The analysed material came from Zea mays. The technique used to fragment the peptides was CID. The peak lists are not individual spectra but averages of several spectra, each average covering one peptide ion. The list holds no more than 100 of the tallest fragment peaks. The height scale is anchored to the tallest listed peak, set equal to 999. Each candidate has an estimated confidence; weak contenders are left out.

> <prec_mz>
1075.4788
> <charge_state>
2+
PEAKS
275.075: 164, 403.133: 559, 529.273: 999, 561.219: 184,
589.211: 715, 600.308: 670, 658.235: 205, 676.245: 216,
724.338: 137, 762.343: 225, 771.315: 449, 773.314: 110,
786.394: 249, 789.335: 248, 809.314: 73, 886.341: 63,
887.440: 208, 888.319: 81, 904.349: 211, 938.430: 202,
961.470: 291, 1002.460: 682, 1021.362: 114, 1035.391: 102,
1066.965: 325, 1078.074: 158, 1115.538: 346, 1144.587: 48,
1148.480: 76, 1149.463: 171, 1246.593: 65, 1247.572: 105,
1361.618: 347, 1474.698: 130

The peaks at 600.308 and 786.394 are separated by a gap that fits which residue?
The spacing of 186.086 matches tryptophan (W), whose residue mass is 186.079.

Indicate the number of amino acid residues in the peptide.
Residues: 18.

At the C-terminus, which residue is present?
Lysine (K).

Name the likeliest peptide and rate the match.
1) NC[+57.0215]QWSLDMLDTWAPMGPK, probability 99%

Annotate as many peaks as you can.
b2	275.08
b3	403.13
y5	529.27
a4	561.22
b4	589.21
y6	600.31
b5-H2O	658.24
b5	676.25
b6-H2O	771.32
y7	786.39
b6	789.34
b7-H2O	886.34
y8	887.44
b7	904.35
y16(2+)	938.43
y9	1002.46
b8	1035.39
precursor-NH3(2+)	1066.97
y10	1115.54
b9	1148.48
y11	1246.59
y12	1361.62
y13	1474.70

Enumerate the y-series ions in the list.
y5, y6, y7, y8, y9, y10, y11, y12, y13 and y16.

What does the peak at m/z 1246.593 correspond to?
The signal at m/z 1246.593 corresponds to y11, namely the last 11 residues (MLDTWAPMGPK), charge 1+.

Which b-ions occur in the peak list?
b2, b3, b4, b5, b6, b7, b8 and b9.

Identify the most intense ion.
m/z: 529.273 | Ion: y5 | Description: the last 5 residues (PMGPK), charge 1+